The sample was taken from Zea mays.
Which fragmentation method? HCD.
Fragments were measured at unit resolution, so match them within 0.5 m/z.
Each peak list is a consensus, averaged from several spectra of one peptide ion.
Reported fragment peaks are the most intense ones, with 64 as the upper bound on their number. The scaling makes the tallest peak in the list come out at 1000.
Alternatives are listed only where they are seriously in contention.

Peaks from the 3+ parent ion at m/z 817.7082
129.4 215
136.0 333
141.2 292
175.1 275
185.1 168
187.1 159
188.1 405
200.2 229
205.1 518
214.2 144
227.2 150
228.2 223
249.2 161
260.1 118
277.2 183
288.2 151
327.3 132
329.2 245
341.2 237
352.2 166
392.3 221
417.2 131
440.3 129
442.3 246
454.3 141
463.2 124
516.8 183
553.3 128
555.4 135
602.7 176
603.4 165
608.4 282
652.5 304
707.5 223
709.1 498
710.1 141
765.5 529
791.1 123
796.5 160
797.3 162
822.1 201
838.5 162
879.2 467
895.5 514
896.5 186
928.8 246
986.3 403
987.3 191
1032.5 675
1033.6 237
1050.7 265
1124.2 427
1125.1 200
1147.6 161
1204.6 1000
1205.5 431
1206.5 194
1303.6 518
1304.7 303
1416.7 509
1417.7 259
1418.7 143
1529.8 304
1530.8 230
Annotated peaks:
y1	175.1
b2-H2O	187.1
b2	205.1
b3	352.2
b4-H2O	463.2
y9(2+)	516.8
y11(2+)	602.7
y5	608.4
y12(2+)	652.5
y6	707.5
y13(2+)	709.1
y14(2+)	765.5
y15(2+)	822.1
y7	838.5
y16(2+)	879.2
y8	895.5
y8 iso1	896.5
y17(2+)	928.8
y18(2+)	986.3
y9	1032.5
y9 iso1	1033.6
y19(2+)	1050.7
y20(2+)	1124.2
y10	1147.6
y11	1204.6
y11 iso1	1205.5
y12	1303.6
y12 iso1	1304.7
y13	1416.7
y13 iso1	1417.7
y14	1529.8
y14 iso1	1530.8
Assignment: GM[Oxidation]FEDVNIILVGDHGMVGTC[Carbamidomethyl]DR
Certainty: confident
Formula: C102H163N29O35S3 | Theoretical neutral mass: 2450.1029 Da | Bond coverage: 17 of 21